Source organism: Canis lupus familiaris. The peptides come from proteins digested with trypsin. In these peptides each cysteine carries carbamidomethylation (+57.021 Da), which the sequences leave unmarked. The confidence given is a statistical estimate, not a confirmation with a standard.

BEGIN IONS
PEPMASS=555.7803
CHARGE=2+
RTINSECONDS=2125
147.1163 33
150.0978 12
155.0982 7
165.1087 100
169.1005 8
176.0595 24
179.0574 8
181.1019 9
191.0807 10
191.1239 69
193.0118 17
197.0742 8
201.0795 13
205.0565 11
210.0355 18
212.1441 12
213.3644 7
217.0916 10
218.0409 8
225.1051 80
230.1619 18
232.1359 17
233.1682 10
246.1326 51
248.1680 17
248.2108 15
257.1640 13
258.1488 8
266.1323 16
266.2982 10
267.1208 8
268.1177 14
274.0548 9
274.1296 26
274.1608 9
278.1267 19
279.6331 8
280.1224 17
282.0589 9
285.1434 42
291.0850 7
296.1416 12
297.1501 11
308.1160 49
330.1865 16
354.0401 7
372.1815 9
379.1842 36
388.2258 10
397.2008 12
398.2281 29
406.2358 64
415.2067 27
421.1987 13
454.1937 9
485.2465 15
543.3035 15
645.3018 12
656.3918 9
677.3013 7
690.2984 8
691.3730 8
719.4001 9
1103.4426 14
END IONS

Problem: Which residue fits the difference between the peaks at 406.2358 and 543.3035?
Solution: It works out to 137.0677, which fits histidine (H) (residue mass 137.0589).

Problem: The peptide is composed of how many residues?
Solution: Length: 9 residues.

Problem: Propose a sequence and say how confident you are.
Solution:
- FCLFHSATK (99%)

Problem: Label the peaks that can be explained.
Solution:
147.1163,y1
248.1680,y2
406.2358,y4
543.3035,y5
308.1160,b2
421.1987,b3
230.1619,y2-H2O
388.2258,y4-H2O
280.1224,a2

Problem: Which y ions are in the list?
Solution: y1, y2, y4 and y5.